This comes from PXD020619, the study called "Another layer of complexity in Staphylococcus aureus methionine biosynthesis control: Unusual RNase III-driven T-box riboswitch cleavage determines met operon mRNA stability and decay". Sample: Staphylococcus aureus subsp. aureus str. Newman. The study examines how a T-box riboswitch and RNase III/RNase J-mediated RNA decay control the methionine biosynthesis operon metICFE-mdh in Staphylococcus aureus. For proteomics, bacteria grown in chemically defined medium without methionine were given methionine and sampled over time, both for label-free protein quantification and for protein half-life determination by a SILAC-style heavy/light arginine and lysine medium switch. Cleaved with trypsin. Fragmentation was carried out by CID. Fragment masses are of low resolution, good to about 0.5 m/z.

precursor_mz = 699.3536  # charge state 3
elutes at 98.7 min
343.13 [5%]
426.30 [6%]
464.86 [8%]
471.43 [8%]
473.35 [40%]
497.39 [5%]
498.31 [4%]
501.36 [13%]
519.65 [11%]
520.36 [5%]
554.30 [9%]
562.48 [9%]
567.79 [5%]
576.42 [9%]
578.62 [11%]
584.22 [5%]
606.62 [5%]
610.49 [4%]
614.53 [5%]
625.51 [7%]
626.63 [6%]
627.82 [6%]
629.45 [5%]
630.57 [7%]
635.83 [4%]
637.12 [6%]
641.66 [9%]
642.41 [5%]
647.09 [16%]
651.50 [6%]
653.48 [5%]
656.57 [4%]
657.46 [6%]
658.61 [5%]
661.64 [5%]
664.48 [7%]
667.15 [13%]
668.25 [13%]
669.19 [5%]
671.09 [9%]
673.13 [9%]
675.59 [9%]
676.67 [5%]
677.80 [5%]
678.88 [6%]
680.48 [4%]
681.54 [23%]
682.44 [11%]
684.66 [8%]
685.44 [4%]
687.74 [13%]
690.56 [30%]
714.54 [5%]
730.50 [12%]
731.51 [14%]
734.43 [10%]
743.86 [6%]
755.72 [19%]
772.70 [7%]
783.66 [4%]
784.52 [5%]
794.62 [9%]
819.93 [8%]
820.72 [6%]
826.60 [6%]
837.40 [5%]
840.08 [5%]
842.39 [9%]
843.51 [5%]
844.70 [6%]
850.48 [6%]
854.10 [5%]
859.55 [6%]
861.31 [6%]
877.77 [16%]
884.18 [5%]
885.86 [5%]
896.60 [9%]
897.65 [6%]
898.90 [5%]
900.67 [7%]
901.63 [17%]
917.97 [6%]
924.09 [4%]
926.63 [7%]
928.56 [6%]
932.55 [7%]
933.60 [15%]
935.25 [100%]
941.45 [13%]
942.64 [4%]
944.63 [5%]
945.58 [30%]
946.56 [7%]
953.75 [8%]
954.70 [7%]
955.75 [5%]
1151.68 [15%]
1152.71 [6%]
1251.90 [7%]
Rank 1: (+57.02)-GLDDEVRVPLPNGGEMNVK 55%
Precursor neutral mass: 2095.039 Da
Peak assignments: 471.43 b8 2+, 473.35 y9 2+ or y4-H2O, 519.65 b9 2+, 576.42 b10 2+, 578.62 y11 2+, 673.13 b12-H2O 2+, 734.43 y7, 755.72 y14 2+, 794.62 b15-H2O 2+, 819.93 y15 2+, 842.39 b7, 843.51 b7 13C, 877.77 y16 2+, 935.25 y17 2+, 941.45 b8, 942.64 b8 13C, 945.58 y9, 946.56 y9 13C, 1151.68 b10, 1152.71 b10 13C